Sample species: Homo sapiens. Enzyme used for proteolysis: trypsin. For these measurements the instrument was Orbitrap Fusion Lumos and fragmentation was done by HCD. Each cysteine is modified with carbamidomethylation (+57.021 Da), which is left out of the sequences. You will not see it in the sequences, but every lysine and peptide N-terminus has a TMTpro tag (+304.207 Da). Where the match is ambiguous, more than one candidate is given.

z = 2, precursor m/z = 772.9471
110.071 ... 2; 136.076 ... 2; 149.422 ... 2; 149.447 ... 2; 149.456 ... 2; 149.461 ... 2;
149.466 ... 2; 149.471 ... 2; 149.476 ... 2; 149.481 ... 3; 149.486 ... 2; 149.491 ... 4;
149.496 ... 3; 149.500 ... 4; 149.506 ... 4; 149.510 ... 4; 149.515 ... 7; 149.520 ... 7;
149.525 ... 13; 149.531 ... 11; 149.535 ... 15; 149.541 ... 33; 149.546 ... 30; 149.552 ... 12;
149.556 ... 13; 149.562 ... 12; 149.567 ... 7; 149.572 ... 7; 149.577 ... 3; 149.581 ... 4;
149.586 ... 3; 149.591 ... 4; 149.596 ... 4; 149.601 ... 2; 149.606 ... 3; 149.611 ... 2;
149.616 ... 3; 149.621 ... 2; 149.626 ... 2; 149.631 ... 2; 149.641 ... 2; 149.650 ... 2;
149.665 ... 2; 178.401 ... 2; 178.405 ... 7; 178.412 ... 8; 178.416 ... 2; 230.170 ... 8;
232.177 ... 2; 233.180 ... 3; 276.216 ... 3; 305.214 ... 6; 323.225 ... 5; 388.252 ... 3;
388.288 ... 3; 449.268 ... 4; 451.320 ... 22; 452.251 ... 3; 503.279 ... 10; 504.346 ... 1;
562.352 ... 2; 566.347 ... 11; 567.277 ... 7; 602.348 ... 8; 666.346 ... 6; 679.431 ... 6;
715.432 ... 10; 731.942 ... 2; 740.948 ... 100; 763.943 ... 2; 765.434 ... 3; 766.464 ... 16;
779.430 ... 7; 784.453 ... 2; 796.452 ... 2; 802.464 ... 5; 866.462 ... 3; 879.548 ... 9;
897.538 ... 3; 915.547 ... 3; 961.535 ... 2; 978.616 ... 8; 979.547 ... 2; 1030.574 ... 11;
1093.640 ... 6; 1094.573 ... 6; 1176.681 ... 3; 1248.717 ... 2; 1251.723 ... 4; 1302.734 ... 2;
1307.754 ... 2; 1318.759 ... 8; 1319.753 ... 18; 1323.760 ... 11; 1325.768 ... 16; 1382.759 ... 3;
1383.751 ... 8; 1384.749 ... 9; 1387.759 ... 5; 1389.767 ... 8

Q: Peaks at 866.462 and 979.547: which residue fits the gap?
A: The step is 113.085; leucine or isoleucine (L/I) has residue mass 113.084 and matches it.

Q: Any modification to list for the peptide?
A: Yes, report oxidation on M1.

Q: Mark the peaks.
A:
740.95 parent-CH4SO²⁺
451.32 y1
766.46 y4
566.35 y2
1030.57 b7-CH4SO
715.43 b4-CH4SO
503.28 b2-CH4SO
879.55 y5
978.62 y6
602.35 b3-CH4SO
567.28 b2
779.43 b4
679.43 y3
305.21 intact tag
666.35 b3
1093.64 y7
1094.57 b7
802.46 b5-CH4SO
866.46 b5
452.25 b1
915.55 b6-CH4SO
961.54 b6-H2O
979.55 b6
763.94 parent-H2O²⁺

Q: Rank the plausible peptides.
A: M[Oxidation]DVISIDK
Confidence: confident, 99%
Other possibilities: -

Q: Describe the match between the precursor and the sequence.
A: The theoretical value, m/z 772.9461, yields a relative error of +1.3 ppm.

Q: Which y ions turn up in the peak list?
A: y1, y2, y3, y4, y5, y6 and y7.

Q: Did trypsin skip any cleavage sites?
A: Missed cleavages: none.

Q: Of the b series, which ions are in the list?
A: b1, b2, b3, b4, b5, b6 and b7.